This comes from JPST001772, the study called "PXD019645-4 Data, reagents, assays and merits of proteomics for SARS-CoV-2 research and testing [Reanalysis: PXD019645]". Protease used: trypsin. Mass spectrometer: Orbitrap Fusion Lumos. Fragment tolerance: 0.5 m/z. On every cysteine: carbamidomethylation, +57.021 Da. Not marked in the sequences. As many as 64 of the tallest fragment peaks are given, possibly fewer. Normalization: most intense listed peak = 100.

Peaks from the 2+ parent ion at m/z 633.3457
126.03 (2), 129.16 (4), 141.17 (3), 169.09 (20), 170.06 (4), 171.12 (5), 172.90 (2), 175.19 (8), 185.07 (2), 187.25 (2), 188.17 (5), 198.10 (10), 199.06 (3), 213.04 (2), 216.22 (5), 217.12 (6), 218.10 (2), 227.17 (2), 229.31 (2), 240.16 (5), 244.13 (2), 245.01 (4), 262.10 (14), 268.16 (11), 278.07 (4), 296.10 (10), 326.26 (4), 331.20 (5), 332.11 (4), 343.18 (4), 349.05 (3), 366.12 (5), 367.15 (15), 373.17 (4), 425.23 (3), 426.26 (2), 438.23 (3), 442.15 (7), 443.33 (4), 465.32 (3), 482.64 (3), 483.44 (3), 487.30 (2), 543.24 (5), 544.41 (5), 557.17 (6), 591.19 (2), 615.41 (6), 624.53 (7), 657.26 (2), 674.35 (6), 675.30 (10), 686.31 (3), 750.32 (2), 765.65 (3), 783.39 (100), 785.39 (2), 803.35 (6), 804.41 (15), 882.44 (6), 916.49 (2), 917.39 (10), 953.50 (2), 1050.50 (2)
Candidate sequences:
* QSPAVPETLPAR - almost certain
PTMs: none; Elemental formula: C55H92N16O18; Calculated monoisotopic mass: 1264.6776 Da; Precursor mass error: -0.6 ppm; Backbone bonds with an ion: 8 of 11; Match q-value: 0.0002; Precursor neutral mass: 1264.677 Da
Labelled peaks:
  175.19 y1
  188.17 a2
  198.10 b2-18
  216.22 b2
  296.10 b3-17
  326.26 y3-17
  343.18 y3
  366.12 b4-18
  367.15 b4-17
  438.23 y4-18
  465.32 b5-18
  557.17 y5
  686.31 y6
  783.39 y7
  882.44 y8
  953.50 y9